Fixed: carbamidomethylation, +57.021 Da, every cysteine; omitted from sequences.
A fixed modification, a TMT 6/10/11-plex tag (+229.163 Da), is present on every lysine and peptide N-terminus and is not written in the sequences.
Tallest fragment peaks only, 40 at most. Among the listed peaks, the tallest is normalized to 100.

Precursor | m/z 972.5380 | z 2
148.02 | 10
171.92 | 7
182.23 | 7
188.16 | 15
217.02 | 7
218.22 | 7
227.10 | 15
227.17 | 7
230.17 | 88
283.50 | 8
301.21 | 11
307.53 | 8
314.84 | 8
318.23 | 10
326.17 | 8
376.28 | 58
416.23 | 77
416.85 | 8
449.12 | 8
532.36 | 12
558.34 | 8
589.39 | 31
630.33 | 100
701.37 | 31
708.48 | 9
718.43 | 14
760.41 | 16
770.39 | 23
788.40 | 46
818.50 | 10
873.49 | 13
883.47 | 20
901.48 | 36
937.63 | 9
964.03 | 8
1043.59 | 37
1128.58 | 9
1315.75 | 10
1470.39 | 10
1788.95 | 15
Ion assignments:
ion	m/z
y1 +K	376.28
y3 +GV	532.36
y4 +G	589.39
y5 +E	718.43
y8 +PEV	1043.59
b1 +A	301.21
b2 +D	416.23
b4 +VD	630.33
b5 +A	701.37
b6 +S	788.40
b7 +L	901.48
b6-H2O	770.39
b7-H2O	883.47
a6	760.41
a7	873.49
precursor-NH3++	964.03
internal PE	227.10
internal PEV	326.17
whole tag	230.17
Top hit: ADVDASLPEVEGGVK (confident)
Calculated monoisotopic mass: 1943.0617 Da | Precursor mass error: -0.1 ppm | Cleavages seen: 10 of 14 | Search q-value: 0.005

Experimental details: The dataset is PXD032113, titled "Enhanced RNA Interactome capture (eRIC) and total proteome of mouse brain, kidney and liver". Taxonomy: Mus musculus. Experimental condition: strain: C57BL/6J; genotype: wild type. The protease used was trypsin. Source instrument: Orbitrap Fusion Lumos.